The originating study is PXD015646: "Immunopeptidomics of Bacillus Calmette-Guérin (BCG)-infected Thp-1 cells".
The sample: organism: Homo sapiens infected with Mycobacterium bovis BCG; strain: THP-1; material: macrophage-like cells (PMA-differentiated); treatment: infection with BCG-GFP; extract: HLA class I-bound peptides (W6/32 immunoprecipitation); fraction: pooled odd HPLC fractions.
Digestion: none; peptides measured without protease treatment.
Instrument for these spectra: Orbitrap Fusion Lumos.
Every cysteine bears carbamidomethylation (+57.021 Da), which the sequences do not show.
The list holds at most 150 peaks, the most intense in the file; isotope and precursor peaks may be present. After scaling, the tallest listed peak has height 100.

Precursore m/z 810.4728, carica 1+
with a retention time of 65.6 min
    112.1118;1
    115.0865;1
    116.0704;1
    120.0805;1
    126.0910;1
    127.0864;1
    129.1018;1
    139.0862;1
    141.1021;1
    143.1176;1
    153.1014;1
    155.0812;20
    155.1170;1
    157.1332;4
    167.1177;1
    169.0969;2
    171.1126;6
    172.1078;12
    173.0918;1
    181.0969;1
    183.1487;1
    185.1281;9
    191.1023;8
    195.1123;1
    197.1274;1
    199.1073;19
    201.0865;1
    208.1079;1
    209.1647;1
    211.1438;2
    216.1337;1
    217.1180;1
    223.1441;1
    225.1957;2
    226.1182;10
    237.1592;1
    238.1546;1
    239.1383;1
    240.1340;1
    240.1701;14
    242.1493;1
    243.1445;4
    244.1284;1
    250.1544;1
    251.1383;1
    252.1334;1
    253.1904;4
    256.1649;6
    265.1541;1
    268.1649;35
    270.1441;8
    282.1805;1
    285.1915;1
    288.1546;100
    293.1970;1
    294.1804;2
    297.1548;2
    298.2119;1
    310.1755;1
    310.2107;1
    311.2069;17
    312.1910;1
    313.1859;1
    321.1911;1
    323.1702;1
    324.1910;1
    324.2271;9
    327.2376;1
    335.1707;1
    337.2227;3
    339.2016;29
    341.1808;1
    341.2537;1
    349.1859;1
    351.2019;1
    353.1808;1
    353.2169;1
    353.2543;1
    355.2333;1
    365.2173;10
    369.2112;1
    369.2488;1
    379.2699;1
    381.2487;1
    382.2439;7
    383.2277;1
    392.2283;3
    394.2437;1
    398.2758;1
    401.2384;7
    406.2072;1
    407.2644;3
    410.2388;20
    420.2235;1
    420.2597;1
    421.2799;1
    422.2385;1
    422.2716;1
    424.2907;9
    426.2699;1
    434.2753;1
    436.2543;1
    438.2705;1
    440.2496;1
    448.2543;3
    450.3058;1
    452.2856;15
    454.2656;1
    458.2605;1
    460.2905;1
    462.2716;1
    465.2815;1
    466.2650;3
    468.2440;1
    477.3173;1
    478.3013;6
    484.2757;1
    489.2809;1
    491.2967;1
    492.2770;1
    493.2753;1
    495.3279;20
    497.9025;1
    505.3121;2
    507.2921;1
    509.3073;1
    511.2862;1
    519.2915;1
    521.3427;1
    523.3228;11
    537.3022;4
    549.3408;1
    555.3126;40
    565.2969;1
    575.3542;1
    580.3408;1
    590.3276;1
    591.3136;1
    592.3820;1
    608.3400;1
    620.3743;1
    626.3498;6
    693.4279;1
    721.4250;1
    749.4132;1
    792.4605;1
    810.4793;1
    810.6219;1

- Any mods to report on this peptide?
  No, nothing to report.

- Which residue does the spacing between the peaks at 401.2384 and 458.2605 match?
  The distance between the peaks is 57.0221, which fits the residue mass of glycine (G), 57.0215.

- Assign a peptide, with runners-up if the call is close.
  ALAPGLPTA
Estimated confidence: firm

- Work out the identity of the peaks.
  int PG-CO 127.0864
int AP-CO 141.1021
int GL-CO 143.1176
int PG 155.0812
a2+ 157.1332
int AP 169.0969
int GL 171.1126
y2-H2O+ 173.0918
int PT-H2O 181.0969
int LP-CO 183.1487
b2+ 185.1281
y2+ 191.1023
int PT 199.1073
int LP 211.1438
int APG 226.1182
b3+ 256.1649
int PGL 268.1649
y3-H2O+ 270.1441
int LAP 282.1805
y3+ 288.1546
int LPT-H2O 294.1804
int LPT 312.1910
int LAPG 339.2016
b4+ 353.2169
int PGLP 365.2173
int GLPT 369.2112
a5+ 382.2439
y4-H2O+ 383.2277
b5-H2O+ 392.2283
y4+ 401.2384
b5+ 410.2388
y5-H2O+ 440.2496
y5+ 458.2605
int PGLPT 466.2650
a6+ 495.3279
b6-H2O+ 505.3121
b6+ 523.3228
y6-H2O+ 537.3022
y6+ 555.3126
a7+ 592.3820
y7-H2O+ 608.3400
b7+ 620.3743
y7+ 626.3498
a8+ 693.4279
b8+ 721.4250
precursor-H2O+ 792.4605

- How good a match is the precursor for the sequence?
  The expected m/z is 810.4720, making the error +1.0 ppm.

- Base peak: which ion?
  Ion: y3+. m/z: 288.1546. Corresponds to the last 3 residues (PTA), charge 1+.

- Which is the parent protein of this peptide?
  Neudesin (NENF, Q9UMX5, Homo sapiens), residues 21 to 29.

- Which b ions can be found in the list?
  b2, b3, b4, b5, b6, b7 and b8.